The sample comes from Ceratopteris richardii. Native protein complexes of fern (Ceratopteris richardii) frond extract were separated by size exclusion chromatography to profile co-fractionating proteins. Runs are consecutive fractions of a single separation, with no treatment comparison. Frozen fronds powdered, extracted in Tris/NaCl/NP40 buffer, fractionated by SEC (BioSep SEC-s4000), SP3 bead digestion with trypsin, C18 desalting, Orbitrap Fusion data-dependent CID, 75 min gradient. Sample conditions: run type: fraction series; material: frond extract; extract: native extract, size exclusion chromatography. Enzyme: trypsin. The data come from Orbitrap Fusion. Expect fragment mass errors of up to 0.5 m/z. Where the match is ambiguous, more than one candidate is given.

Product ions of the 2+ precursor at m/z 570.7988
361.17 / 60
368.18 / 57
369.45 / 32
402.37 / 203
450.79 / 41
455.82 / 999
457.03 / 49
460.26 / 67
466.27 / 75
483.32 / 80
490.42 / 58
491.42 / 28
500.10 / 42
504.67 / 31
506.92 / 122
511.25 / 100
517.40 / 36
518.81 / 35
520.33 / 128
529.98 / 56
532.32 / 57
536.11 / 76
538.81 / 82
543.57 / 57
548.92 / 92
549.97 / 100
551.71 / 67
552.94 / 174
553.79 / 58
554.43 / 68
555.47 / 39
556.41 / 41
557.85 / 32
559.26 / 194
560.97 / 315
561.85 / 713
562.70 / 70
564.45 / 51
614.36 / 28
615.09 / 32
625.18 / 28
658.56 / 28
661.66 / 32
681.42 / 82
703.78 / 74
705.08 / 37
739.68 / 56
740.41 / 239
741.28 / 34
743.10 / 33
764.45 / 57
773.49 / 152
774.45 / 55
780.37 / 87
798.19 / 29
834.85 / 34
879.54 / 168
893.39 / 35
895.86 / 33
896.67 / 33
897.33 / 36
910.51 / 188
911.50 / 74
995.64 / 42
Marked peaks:
  361.17 y3
  460.26 y4
  559.26 y5
  658.56 y6
  773.49 y7
  910.51 y8
  455.82 y8²⁺
  520.33 y9²⁺
  368.18 b3
  483.32 b4
  681.42 b6
  780.37 b7
  879.54 b8
  561.85 precursor-H2O²⁺
  774.45 y7 13C
  911.50 y8 13C
Match: TEHDVVVVDK (0.99)
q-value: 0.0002 | From protein: Phytocyanin domain-containing protein (KP509_36G063600, A0A8T2QDP3) | Protein positions: 76-85 | Protein's organism: Ceratopteris richardii | Residues whose order the peaks leave open: D9-K10